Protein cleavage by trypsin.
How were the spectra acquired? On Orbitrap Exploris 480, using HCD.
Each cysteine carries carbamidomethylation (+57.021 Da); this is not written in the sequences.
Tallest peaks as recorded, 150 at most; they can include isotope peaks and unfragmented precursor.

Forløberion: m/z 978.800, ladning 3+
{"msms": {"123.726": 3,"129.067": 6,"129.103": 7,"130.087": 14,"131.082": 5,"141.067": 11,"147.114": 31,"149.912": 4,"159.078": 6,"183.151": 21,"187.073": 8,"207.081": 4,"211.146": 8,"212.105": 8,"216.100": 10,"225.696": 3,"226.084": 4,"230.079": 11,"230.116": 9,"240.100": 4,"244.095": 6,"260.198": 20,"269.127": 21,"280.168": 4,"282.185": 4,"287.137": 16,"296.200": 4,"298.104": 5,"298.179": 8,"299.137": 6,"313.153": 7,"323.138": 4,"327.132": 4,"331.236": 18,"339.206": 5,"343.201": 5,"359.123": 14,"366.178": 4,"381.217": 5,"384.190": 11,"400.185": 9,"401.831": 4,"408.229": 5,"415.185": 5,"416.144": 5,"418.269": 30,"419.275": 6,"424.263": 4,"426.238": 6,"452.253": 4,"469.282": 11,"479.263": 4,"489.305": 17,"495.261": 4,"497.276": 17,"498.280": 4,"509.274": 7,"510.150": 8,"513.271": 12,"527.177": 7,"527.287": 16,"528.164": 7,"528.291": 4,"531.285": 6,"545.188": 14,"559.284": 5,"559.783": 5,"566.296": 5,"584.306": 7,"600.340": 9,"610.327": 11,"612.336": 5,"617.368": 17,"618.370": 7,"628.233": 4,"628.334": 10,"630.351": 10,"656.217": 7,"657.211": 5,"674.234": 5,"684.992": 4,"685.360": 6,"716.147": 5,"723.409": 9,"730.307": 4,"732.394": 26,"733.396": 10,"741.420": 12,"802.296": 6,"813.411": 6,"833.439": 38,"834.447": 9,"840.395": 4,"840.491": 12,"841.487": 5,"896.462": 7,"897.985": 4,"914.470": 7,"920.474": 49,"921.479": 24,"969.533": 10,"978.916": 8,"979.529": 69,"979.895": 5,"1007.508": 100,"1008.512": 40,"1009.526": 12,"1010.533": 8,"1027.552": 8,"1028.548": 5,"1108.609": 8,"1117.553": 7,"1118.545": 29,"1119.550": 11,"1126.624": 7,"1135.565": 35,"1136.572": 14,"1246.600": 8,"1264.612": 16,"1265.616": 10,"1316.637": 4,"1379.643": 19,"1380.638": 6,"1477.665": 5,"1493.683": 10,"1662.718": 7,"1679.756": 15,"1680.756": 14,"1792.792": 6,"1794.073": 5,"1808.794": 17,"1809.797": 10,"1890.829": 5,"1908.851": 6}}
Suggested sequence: ASQPISTQTLVEGENDEQSSTDQASAIK
How sure: 99%
Molecular formula: C119H196N34O52
Theoretical neutral mass: 2933.3738 Da
Share of listed intensity explained: 73%
Bond coverage: 25 of 27
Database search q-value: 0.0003
Measured neutral mass: 2933.378 Da
Ions assigned:
| m/z | ion |
|---|---|
| 1007.508 | y10 |
| 920.474 | y9 |
| 1008.512 | y10 M+1 |
| 833.439 | y8 |
| 1135.565 | y11 |
| 147.114 | y1 |
| 418.269 | y4 |
| 1118.545 | y11-NH3 |
| 732.394 | y7 |
| 921.479 | y9 M+1 |
| 183.151 | PI-CO internal |
| 269.127 | b3-H2O |
| 260.198 | y2 |
| 1379.643 | y13 |
| 331.236 | y3 |
| 497.276 | b5 |
| 489.305 | y5 |
| 1808.794 | y17 |
| 617.368 | y6 |
| 527.287 | PISTQ internal |
| 287.137 | b3 |
| 1264.612 | y12 |
| 1679.756 | y16 |
| 130.087 | y1-NH3 |
| 359.123 | END internal |
| 1136.572 | y11 M+1 |
| 1680.756 | y16 M+1 |
| 469.282 | a5 |
| 384.190 | b4 |
| 141.067 | b2-H2O |
| 1119.550 | y11-NH3 M+1 |
| 230.079 | ND internal |
| 733.396 | y7 M+1 |
| 1265.616 | y12 M+1 |
| 1493.683 | y14 |
| 216.100 | SQ internal |
| 1809.797 | y17 M+1 |
| 628.334 | PISTQT internal |
| 230.116 | TQ internal |
| 834.447 | y8 M+1 |
| 600.340 | y6-NH3 |
| 211.146 | PI internal |
| 298.179 | PIS internal |
| 1027.552 | b10 |
| 187.073 | EG internal |
| 1246.600 | y12-H2O |
| 1108.609 | b11-H2O |
| 212.105 | TQ-H2O internal |
| 313.153 | SQP internal |
| 129.103 | y1-H2O |
| 584.306 | b6 |
| 1117.553 | y11-H2O |
| 1126.624 | b11 |
| 1662.718 | y16-NH3 |
| 896.462 | b9-H2O |
| 914.470 | b9 |
| 618.370 | y6 M+1 |
| 813.411 | b8 |
| 1380.638 | y13 M+1 |
| 244.095 | EN internal |
| 159.078 | b2 |
| 419.275 | y4 M+1 |
| 685.360 | b7 |
| 426.238 | SQPI internal |
| 416.144 | GEND internal |
| 339.206 | QPI internal |
| 566.296 | b6-H2O |
| 1028.548 | b10 M+1 |
| 1890.829 | y18-NH3 |
| 131.082 | a2 |
| 559.783 | y11-H2O²⁺ M+1 |
| 559.284 | y11-H2O²⁺ |
| 343.201 | QTL internal |
| 415.185 | VEGE internal |
| 366.178 | b4-H2O |
| 226.084 | EN-H2O internal |
| 498.280 | b5 M+1 |
| 528.291 | PISTQ internal M+1 |
| 280.168 | PIS-H2O internal |
| 479.263 | b5-H2O |